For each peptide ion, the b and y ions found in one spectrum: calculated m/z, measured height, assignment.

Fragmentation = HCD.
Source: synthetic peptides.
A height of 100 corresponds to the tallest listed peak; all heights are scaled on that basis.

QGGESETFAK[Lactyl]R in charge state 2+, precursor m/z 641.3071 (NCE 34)
(175.119, 61) y(1)
(186.087, 17) b(2)
(243.109, 7) b(3)
(372.151, 5) b(4)
(375.235, 27) y(2)
(446.272, 47) y(3)
(593.341, 52) y(4)
(694.388, 100) y(5)
(823.431, 50) y(6)
(910.463, 96) y(7)
(1039.505, 15) y(8)
(1096.527, 41) y(9)
(1153.548, 36) y(10)

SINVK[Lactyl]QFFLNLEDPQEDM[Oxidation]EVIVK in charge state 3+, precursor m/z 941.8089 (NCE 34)
(147.113, 96) y(1)
(201.123, 15) b(2)
(246.181, 34) y(2)
(315.166, 23) b(3)
(414.235, 45) b(4)
(575.319, 11) b(9)++
(734.412, 8) y(6)
(889.478, 33) b(7)
(1036.546, 100) b(8)
(1105.538, 19) y(18)++

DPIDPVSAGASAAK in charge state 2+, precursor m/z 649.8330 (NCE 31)
(147.113, 100) y(1)
(213.087, 76) b(2)
(218.150, 3) y(2)
(288.161, 10) y(7)++
(289.187, 7) y(3)
(326.171, 30) b(3)
(381.211, 12) y(9)++
(429.738, 25) y(10)++
(441.198, 60) b(4)
(504.278, 34) y(6)
(538.251, 13) b(5)
(575.315, 18) y(7)
(592.320, 7) y(13)++
(662.347, 23) y(8)
(852.410, 1) b(9)
(858.468, 97) y(10)
(973.495, 60) y(11)
(1010.479, 3) b(11)
(1081.516, 5) b(12)
(1086.579, 15) y(12)

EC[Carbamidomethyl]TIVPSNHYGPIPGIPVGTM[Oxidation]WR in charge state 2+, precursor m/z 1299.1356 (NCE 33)
(175.119, 51) y(1)
(862.424, 53) y(7)
(994.999, 35) b(19)++
(997.999, 41) y(18)++
(1129.582, 100) y(10)
(1258.552, 23) b(11)
(1339.719, 21) y(12)
(1396.741, 50) y(13)
(1988.990, 55) b(19)
(1994.990, 25) y(18)

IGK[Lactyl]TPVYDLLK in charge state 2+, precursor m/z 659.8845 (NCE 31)
(147.113, 24) y(1)
(171.113, 21) b(2)
(260.197, 11) y(2)
(371.229, 73) b(3)
(373.281, 15) y(3)
(424.250, 5) y(7)++
(472.277, 21) b(4)
(474.774, 2) y(8)++
(488.308, 17) y(4)
(530.290, 4) b(9)++
(569.329, 4) b(5)
(574.832, 3) y(9)++
(603.342, 2) y(10)++
(651.371, 26) y(5)
(668.398, 1) b(6)
(831.461, 1) b(7)
(847.492, 100) y(7)
(948.540, 39) y(8)
(1059.572, 2) b(9)
(1148.656, 8) y(9)
(1205.678, 30) y(10)

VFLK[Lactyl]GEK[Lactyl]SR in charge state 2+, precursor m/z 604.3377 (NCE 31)
(175.119, 7) y(1)
(247.144, 63) b(2)
(262.151, 6) y(2)
(360.228, 7) b(3)
(424.727, 17) y(6)++
(462.267, 12) y(3)
(481.269, 24) y(7)++
(517.282, 1) b(8)++
(554.803, 5) y(8)++
(560.344, 5) b(4)
(591.310, 10) y(4)
(617.366, 1) b(5)
(648.331, 100) y(5)
(746.408, 1) b(6)
(848.447, 59) y(6)
(961.531, 50) y(7)
(1033.556, 1) b(8)
(1108.600, 8) y(8)

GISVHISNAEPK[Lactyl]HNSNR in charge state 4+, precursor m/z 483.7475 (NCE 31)
(171.113, 38) b(2)
(175.119, 58) y(1)
(258.145, 16) b(3)
(289.162, 1) y(2)
(314.152, 13) y(5)++
(357.213, 4) b(4)
(376.194, 9) y(3)
(462.736, 100) y(7)++
(490.237, 32) y(4)
(525.926, 43) y(13)+++
(587.959, 74) y(15)+++
(619.797, 5) y(10)++
(627.296, 43) y(5)
(663.313, 42) y(11)++
(719.855, 33) y(12)++
(788.385, 22) y(13)++
(827.412, 9) y(6)
(924.465, 41) y(7)
(1053.507, 1) y(8)
(1124.544, 1) y(9)
(1238.587, 1) y(10)
(1325.619, 4) y(11)

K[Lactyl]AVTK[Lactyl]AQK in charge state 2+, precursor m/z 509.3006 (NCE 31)
(147.113, 18) y(1)
(272.160, 55) b(2)
(275.171, 9) y(2)
(324.190, 1) y(5)++
(336.700, 2) b(5)++
(346.208, 15) y(3)
(371.229, 35) b(3)
(373.724, 1) y(6)++
(472.277, 8) b(4)
(546.325, 16) y(4)
(647.372, 62) y(5)
(672.393, 4) b(5)
(743.430, 4) b(6)
(746.441, 100) y(6)
(817.478, 52) y(7)
(871.488, 1) b(7)

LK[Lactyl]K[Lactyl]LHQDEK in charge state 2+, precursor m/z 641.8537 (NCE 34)
(147.113, 25) y(1)
(276.155, 38) y(2)
(314.207, 55) b(2)
(391.182, 15) y(3)
(485.254, 4) y(7)++
(504.280, 5) b(7)++
(514.324, 43) b(3)
(519.241, 24) y(4)
(568.801, 6) b(8)++
(585.312, 32) y(8)++
(627.408, 5) b(4)
(656.300, 65) y(5)
(764.466, 9) b(5)
(769.384, 52) y(6)
(892.525, 7) b(6)
(969.500, 100) y(7)
(1007.552, 33) b(7)
(1136.595, 9) b(8)
(1169.616, 14) y(8)

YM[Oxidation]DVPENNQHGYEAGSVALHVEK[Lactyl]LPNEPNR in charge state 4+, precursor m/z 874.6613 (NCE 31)
(175.119, 27) y(1)
(289.162, 4) y(2)
(311.106, 39) b(2)
(386.215, 20) y(3)
(426.133, 83) b(3)
(515.257, 8) y(4)
(525.201, 15) b(4)
(629.300, 2) y(5)
(651.264, 2) b(11)++
(702.865, 27) y(11)++
(726.353, 35) y(6)
(751.297, 2) b(6)
(759.407, 1) y(12)++
(797.068, 7) y(21)+++
(839.437, 16) y(7)
(839.754, 1) y(22)+++
(844.460, 2) y(14)++
(865.340, 1) b(7)
(877.768, 11) y(23)+++
(904.863, 4) b(16)++
(952.005, 3) y(17)++
(954.397, 1) b(17)++
(958.797, 4) y(25)+++
(991.148, 100) y(26)+++
(1016.527, 7) y(18)++
(1024.171, 5) y(27)+++
(1039.553, 18) y(8)
(1062.513, 36) y(28)+++
(1111.525, 1) y(29)+++
(1126.569, 10) y(20)++
(1168.596, 54) y(9)
(1195.098, 6) y(21)++
(1267.664, 20) y(10)
(1316.149, 4) y(23)++
(1404.723, 8) y(11)
(1588.844, 2) y(13)
(1666.784, 6) y(29)++
(1687.913, 5) y(14)